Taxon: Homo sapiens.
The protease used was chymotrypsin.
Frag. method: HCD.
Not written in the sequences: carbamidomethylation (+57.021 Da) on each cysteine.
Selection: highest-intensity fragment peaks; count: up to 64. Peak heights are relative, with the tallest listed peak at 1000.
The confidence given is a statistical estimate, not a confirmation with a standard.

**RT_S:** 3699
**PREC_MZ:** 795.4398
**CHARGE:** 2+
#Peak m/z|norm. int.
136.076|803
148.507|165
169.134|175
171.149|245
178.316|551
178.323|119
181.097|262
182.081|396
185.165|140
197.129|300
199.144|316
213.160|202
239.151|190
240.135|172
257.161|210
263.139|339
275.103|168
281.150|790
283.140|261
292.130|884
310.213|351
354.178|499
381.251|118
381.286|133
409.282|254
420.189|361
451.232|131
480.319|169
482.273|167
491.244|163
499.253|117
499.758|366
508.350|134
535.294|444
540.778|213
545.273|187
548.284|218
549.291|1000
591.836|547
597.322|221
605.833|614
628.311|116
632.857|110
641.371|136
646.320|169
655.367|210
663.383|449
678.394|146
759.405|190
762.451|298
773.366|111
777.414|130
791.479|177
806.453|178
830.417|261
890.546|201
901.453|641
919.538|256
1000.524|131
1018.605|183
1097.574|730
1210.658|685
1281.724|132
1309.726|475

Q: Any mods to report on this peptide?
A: No modification to report.

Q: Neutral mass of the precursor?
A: 1588.865 Da [(m/z − 1.00728) × 2].

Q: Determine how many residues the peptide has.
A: It contains 14 residues.

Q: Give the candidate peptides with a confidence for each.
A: YQQKPGQAPVLVVY
Est. probability: 99%
Next best: -

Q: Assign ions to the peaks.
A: imm. Y (136.08) | PV-CO internal (169.13) | VV-CO internal (171.15) | y1 (182.08) | VL-CO internal (185.17) | PV internal (197.13) | VV internal (199.14) | VL internal (213.16) | QK internal (257.16) | y2-H2O (263.14) | b2-NH3 (275.10) | y2 (281.15) | PGQ internal (283.14) | b2 (292.13) | PVL internal (310.21) | PGQA internal (354.18) | APVL internal (381.25) | PVLV internal (409.28) | b3 (420.19) | b8 2+ (451.23) | QQKP internal (482.27) | b9-NH3 2+ (491.24) | b9 2+ (499.76) | PVLVV internal (508.35) | b10-NH3 2+ (540.78) | b4 (548.28) | b10 2+ (549.29) | b11-NH3 2+ (597.32) | b11 2+ (605.83) | b5-NH3 (628.31) | y12-NH3 2+ (641.37) | b12 2+ (655.37) | b7 (830.42) | b8 (901.45) | b10 (1097.57) | b11 (1210.66) | y12-NH3 (1281.72) | b12 (1309.73)

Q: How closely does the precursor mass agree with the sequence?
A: The error is +2.3 ppm relative to the theoretical m/z of 795.4379.

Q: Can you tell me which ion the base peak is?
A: The identity of the m/z 549.291 peak is b10 2+: the first 10 residues (YQQKPGQAPV), charge 2+.

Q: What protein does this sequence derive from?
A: Immunoglobulin lambda variable 3-21 (IGLV3-21, P80748), residues 54 to 67.

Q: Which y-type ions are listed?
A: y1 and y2.